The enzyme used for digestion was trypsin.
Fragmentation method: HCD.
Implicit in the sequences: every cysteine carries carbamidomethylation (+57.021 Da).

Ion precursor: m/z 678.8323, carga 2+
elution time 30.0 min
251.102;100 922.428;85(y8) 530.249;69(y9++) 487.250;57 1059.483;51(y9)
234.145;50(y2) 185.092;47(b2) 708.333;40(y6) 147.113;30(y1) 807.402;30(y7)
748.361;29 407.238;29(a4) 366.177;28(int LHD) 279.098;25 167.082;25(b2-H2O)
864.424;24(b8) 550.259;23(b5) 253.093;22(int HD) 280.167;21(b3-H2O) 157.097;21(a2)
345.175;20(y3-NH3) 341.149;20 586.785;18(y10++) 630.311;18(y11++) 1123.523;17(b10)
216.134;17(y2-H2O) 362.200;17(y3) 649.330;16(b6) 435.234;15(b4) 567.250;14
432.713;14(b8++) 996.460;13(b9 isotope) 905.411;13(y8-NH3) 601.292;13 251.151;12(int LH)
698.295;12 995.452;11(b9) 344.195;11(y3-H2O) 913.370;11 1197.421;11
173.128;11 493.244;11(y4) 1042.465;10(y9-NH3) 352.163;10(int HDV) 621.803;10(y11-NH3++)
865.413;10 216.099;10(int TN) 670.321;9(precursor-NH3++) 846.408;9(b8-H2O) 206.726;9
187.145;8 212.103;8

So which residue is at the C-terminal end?
Lysine (K).

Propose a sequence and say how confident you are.
1. PSLHDVTNMQSK, almost certain